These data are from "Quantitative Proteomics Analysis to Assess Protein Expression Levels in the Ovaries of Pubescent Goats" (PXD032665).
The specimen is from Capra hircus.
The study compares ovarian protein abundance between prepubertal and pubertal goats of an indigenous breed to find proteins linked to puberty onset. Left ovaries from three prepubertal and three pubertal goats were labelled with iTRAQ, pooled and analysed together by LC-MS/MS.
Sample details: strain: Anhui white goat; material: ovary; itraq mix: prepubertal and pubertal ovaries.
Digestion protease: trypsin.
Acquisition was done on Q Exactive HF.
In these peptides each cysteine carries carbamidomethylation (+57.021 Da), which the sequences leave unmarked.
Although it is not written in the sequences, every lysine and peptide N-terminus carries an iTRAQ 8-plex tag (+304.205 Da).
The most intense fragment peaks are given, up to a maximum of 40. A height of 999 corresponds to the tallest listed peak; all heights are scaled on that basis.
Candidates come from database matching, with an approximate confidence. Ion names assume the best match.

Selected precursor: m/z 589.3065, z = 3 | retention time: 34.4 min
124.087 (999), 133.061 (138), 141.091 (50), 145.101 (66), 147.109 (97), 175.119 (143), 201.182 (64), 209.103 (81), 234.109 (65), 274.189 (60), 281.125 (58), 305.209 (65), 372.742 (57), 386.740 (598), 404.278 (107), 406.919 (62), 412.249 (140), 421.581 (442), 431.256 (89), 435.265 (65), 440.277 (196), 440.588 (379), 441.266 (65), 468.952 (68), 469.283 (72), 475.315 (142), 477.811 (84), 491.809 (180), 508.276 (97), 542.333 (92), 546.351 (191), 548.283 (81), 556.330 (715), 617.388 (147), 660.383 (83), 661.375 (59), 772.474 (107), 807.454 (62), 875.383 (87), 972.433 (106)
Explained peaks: y1 175.12 | b1 404.28 | b2 475.32 | b3 546.35 | b4 617.39 | y8-CH4SO 875.38 | y9-CH4SO 972.43 | tag ion 305.21
Hits: {"VAAALPGM[+15.9949]ESTQDR": "fairly confident, 90%"}
Calculated mass: 1764.8983 Da
Error: -0.4 ppm
Matched intensity: 15%
Bond coverage: 5 of 13
From protein: RAB6A, member RAS onco family (RAB6A, A0A452FVZ7)
Residues: 170-183
Protein's organism: Capra hircus
Precursor neutral mass: 1764.898 Da